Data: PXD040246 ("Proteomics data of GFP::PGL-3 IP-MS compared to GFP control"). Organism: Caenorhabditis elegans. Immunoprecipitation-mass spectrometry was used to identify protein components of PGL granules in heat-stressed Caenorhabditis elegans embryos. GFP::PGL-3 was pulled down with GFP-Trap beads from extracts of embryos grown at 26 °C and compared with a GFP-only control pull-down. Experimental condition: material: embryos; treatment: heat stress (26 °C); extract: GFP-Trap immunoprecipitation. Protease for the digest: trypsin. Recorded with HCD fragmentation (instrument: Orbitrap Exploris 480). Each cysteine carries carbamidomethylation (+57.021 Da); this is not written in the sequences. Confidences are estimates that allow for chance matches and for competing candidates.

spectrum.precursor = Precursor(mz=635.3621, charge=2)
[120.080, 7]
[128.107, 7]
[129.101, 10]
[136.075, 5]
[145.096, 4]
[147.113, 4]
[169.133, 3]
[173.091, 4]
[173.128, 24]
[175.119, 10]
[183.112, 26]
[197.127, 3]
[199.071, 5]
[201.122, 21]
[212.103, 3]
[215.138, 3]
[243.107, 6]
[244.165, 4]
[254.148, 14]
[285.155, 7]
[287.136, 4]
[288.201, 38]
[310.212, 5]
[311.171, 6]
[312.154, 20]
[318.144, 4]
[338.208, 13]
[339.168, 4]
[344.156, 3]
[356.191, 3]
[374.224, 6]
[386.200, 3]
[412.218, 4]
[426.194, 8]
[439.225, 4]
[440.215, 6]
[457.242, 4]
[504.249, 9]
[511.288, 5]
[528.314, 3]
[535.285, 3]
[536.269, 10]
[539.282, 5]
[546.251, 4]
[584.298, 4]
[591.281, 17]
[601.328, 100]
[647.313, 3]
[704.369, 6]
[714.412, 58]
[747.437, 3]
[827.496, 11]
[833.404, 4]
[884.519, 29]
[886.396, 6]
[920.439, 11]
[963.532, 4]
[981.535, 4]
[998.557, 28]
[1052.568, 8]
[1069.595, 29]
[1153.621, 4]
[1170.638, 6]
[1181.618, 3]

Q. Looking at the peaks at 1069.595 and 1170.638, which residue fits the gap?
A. Measured gap 101.043 versus residue mass 101.048: a match to threonine (T).

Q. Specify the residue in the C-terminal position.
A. Arginine (R).

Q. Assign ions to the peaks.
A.
175.12	y(1)
288.20	y(2)
601.33	y(5)
714.41	y(6)
827.50	y(7)
884.52	y(8)
998.56	y(9)
1069.60	y(10)
1170.64	y(11)
201.12	b(2)
386.20	b(4)
584.30	y(5)-NH3
981.54	y(9)-NH3
1052.57	y(10)-NH3
1153.62	y(11)-NH3
183.11	b(2)-H2O
254.15	b(3)-H2O
426.19	b(5)-NH3
539.28	b(6)-NH3
173.13	a(2)
244.17	a(3)
145.10	internal TA-CO
173.09	internal TA
243.11	internal ANG
285.16	internal NGL
287.14	internal TAN
344.16	internal TANG
356.19	internal ANGL

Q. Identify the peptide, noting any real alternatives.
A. VTANGLLPTDLR
Conf.: confident
Also possible: nothing close

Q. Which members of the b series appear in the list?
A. b2 and b4.